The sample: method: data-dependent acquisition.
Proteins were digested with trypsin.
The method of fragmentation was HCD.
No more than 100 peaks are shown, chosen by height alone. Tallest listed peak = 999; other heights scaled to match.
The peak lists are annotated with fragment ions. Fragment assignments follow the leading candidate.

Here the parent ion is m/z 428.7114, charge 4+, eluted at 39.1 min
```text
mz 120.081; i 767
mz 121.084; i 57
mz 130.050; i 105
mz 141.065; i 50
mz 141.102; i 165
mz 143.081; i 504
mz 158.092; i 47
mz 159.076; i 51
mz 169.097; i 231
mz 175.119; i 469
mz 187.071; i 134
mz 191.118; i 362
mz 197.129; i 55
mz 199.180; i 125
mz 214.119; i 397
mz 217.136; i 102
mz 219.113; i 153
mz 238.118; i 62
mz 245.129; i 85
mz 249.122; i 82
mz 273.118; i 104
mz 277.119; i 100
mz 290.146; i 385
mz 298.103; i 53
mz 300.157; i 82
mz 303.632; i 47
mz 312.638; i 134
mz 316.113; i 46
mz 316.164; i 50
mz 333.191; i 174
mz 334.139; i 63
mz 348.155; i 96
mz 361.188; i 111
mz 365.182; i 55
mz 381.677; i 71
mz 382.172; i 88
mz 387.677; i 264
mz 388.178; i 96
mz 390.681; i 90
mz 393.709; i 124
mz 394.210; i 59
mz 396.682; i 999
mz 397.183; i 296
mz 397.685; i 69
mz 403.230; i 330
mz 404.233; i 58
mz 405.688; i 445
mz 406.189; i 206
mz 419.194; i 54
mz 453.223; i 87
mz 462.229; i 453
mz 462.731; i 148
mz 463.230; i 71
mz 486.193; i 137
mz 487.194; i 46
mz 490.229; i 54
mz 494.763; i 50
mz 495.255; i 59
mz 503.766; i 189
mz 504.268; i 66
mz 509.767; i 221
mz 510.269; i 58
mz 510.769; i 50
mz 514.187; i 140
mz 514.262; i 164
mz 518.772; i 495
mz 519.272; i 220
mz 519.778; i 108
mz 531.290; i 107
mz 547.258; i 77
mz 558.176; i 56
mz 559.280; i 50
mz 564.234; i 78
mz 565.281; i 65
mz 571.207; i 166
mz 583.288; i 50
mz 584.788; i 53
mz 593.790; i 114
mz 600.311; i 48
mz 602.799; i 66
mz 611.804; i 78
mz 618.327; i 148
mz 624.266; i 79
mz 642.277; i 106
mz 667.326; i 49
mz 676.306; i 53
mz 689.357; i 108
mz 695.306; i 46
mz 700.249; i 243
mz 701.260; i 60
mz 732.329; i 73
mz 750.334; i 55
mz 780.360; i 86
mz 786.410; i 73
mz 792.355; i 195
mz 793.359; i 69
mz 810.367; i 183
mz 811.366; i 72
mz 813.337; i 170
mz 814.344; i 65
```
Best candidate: no reliable match